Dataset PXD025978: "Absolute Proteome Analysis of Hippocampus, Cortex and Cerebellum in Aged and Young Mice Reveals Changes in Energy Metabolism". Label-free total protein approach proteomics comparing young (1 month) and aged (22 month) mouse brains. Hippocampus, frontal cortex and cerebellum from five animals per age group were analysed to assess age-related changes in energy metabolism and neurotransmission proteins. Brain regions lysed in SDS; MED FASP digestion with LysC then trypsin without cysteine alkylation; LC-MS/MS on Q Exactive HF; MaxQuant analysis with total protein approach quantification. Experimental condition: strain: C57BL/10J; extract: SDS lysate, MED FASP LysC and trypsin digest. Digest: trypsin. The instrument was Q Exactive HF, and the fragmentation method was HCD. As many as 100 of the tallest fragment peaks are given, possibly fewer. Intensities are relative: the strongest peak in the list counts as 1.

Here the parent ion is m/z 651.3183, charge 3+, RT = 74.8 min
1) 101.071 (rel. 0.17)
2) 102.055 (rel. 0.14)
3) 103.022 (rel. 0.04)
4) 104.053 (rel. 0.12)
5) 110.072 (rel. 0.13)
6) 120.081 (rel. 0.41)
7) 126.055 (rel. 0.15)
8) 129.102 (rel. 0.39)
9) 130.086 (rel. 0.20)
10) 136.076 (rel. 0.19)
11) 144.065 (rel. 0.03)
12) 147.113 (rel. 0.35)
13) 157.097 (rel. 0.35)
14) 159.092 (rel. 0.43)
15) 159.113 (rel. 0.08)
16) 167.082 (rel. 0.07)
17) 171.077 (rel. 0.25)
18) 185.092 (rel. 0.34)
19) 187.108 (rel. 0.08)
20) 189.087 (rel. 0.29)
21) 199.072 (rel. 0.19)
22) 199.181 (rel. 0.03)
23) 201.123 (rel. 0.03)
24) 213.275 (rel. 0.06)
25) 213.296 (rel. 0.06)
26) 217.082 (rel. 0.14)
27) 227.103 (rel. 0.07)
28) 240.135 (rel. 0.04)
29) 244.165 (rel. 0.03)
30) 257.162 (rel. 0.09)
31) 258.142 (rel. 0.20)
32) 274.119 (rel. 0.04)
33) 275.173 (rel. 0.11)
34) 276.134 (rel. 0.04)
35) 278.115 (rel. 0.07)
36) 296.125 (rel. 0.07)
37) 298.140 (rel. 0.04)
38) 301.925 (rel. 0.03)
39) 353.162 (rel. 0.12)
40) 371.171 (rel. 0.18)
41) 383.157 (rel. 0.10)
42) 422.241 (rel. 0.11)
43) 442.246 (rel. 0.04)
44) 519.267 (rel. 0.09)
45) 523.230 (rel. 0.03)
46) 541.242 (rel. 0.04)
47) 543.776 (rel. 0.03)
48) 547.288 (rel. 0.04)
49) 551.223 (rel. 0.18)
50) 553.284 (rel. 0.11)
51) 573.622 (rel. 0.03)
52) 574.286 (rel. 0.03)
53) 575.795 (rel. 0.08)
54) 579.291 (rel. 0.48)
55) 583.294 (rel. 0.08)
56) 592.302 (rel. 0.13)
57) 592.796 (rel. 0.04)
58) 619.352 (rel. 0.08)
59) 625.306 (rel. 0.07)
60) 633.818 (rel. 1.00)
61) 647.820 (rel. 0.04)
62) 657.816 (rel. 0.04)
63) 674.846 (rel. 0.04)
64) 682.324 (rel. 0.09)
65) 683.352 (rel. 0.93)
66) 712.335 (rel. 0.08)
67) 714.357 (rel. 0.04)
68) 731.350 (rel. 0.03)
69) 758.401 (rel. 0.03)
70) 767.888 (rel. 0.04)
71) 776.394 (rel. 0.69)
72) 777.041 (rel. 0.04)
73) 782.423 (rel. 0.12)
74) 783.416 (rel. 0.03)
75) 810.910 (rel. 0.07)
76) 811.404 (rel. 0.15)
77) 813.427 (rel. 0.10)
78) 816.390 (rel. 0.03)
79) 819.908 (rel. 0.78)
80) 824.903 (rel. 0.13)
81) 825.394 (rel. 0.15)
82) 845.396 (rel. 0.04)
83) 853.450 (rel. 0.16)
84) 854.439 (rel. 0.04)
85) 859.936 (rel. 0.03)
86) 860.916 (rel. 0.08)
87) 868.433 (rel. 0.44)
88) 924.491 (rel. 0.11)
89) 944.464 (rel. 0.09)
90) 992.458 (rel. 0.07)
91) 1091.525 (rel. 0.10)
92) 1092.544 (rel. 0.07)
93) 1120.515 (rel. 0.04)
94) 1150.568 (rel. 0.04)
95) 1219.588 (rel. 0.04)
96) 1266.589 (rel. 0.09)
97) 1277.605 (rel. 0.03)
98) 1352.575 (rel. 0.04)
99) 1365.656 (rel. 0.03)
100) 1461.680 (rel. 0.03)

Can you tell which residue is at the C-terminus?
Lysine, symbol K.

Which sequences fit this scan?
ESPSWVTQRAQEMFQK - 99%

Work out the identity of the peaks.
147.113: y1 +K
275.173: y2 +Q
422.241: y3 +F
553.284: y4 +M
682.324: y5 +E
519.267: y8^2+ +RAQ
583.294: y9^2+ +Q
633.818: y10^2+ +T
683.352: y11^2+ +V
776.394: y12^2+ +W
819.908: y13^2+ +S
868.433: y14^2+ +P
579.291: y14^3+
217.082: b2 +ES
129.102: y1-18
130.086: y1-17
257.162: y2-18
258.142: y2-17
574.286: y9-18^2+
625.306: y10-17^2+
674.846: y11-17^2+
810.910: y13-18^2+
811.404: y13-17^2+
199.072: b2-18
296.125: b3-18
383.157: b4-18
102.055: a1
189.087: a2
157.097: int. SP-28
167.082: int. SP-18
185.092: int. SP
201.123: int. VT
274.119: int. SW
276.134: int. FQ
353.162: int. PSW-18
371.171: int. PSW
101.071: Imm-Q
104.053: Imm-M
120.081: Imm-F
159.092: Imm-W